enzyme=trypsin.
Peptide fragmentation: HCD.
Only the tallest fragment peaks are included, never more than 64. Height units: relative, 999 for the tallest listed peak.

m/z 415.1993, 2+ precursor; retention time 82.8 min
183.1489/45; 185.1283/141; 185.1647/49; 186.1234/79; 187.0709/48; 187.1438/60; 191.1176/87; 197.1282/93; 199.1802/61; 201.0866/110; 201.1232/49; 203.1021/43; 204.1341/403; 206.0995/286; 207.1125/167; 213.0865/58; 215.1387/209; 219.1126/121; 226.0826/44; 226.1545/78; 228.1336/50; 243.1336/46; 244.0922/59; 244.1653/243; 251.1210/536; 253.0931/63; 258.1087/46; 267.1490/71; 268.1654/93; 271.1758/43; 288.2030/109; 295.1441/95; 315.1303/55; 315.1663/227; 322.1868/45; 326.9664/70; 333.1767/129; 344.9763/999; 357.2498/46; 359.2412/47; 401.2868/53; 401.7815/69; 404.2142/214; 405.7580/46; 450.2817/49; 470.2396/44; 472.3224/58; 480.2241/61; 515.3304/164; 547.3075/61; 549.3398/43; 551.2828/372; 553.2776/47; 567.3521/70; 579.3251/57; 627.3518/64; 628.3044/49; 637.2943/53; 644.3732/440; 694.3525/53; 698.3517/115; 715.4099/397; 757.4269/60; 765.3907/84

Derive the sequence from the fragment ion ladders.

The precursor appears at m/z 415.1993 with charge 2+; its neutral mass is 828.384 Da.

With water plus a proton (19.018) as the starting point, the y ladder from the C-terminus reads:
y2 204.1341: +185.1163 = a gap that could be G + K
y3 333.1767: +129.0426 = E
y4 404.2142: +71.0375 = A
y5 551.2828: +147.0686 = F
y6 698.3517: +147.0689 = F
What remains between the final y ion and the whole peptide (MH+)? 131.04 = M

From these steps alone: MFFAE[185.1163 Da].

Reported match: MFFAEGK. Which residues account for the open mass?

185.1163 = GK (calculated 185.116)
The peptide's calculated mass is 828.384 Da.

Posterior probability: 99%
Fragment ions: a2 251.1210 | y2 204.1341 | y5 551.2828 | y3-H2O 315.1663 | y4 404.2142 | y3 333.1767 | y6 698.3517 | y2-H2O 186.1234 | int(AEG) 258.1087
Probable co-eluting peptide: LAENLLR (2+, m/z 414.75): b2 185.1283 | y2 288.2030 | y3 401.2868 | y4 515.3304 | y5 644.3732 | y6 715.4099